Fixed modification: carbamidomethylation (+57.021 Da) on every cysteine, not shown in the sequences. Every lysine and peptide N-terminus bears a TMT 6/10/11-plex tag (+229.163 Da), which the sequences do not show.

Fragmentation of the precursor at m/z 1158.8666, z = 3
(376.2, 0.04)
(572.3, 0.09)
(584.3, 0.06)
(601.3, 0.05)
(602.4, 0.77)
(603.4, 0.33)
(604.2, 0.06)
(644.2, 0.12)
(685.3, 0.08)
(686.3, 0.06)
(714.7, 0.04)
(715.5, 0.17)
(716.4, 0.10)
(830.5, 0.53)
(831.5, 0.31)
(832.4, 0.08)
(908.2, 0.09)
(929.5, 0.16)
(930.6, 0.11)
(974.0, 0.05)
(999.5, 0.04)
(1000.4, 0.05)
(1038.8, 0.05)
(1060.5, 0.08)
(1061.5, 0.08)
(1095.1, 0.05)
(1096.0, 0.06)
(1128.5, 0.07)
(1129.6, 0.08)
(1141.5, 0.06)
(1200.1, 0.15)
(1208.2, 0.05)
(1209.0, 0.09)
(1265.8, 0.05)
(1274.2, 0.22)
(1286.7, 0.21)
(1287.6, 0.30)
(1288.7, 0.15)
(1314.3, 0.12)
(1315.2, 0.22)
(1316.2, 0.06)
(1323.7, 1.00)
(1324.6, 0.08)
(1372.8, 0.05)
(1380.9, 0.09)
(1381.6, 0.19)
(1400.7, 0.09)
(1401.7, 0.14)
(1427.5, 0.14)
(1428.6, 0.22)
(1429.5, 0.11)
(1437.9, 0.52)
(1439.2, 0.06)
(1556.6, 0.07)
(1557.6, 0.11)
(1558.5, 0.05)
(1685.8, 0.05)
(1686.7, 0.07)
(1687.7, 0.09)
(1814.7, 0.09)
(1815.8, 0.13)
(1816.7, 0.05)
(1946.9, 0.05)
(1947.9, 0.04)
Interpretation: AGPGADN[Deamidated]GEEGEIEEEMENPEMVDLPEK
Conf.: 0.75
Observed mass: 3473.578 Da
Labelled peaks: 376.2 y1, 584.3 y3-H2O, 602.4 y3, 603.4 y3 iso1, 644.2 y9++, 715.5 y4, 716.4 y4 iso1, 830.5 y5, 831.5 y5 iso1, 908.2 b16++, 929.5 y6, 930.6 y6 iso1, 999.5 b9, 1060.5 y7, 1095.1 b19++, 1128.5 b10, 1208.2 b21++, 1286.7 y9, 1314.3 b23-H2O++, 1380.9 b24++ or y22-NH3++, 1400.7 y10, 1427.5 b13, 1556.6 b14, 1685.8 b15, 1814.7 b16

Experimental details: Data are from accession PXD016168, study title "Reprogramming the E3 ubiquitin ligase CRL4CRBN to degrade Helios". Sample source (organism): Homo sapiens. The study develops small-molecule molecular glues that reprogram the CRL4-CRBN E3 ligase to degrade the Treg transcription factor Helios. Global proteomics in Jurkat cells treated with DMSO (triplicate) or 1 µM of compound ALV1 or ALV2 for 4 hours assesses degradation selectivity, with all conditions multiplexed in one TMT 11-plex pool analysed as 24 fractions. Experimental condition: run type: fraction series; strain: Jurkat; material: cells; health: T-cell acute lymphoblastic leukemia cell line; time: 4 hours; tmt channels: vehicle (DMSO) x3, ALV1 1 µM, ALV2 1 µM; fraction: 1. The peptides result from digestion with trypsin. Note that the data were acquired on Orbitrap Fusion Lumos with CID fragmentation. Fragment masses are of low resolution, good to about 0.5 m/z.